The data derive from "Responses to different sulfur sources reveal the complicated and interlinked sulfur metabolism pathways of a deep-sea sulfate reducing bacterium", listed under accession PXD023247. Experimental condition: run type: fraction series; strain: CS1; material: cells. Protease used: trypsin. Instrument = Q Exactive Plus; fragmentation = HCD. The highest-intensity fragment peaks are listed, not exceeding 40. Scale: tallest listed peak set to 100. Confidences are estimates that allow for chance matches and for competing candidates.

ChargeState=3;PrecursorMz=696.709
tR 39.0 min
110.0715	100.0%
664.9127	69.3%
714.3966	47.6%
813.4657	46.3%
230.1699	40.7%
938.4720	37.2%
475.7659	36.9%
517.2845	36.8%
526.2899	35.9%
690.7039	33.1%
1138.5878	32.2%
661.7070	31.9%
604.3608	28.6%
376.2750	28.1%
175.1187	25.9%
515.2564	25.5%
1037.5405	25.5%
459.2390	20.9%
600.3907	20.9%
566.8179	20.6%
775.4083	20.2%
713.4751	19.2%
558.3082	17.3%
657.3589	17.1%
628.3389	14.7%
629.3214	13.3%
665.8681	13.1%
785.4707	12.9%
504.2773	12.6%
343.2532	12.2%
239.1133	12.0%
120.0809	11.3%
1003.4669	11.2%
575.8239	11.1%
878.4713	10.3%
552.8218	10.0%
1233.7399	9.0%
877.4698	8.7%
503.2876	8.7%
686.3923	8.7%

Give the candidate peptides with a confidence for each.
[TMT6plex]-GGDVVGVHTVYFLGPGER
Confidence: 99%

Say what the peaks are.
{"110.0715": "immonium H", "714.3966": "b6", "813.4657": "b7", "230.1699": "whole tag", "938.4720": "y8", "475.7659": "b8²⁺", "517.2845": "b9-H2O²⁺", "526.2899": "b9²⁺", "690.7039": "precursor-H2O³⁺", "1138.5878": "y10", "175.1187": "y1", "515.2564": "y5", "1037.5405": "y9", "459.2390": "b3", "566.8179": "b10-H2O²⁺", "775.4083": "y7", "558.3082": "b4", "657.3589": "b11²⁺", "628.3389": "y6", "629.3214": "y11-H2O²⁺", "785.4707": "a7", "239.1133": "internal HT", "120.0809": "immonium F", "575.8239": "b10²⁺"}

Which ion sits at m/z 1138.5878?
m/z 1138.5878 represents y10, namely the last 10 residues (TVYFLGPGER), charge 1+.

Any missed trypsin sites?
None were missed.

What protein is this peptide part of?
4-hydroxy-tetrahydrodipicolinate reductase (dapB, A0ABX6NEU1), residues 203 to 220.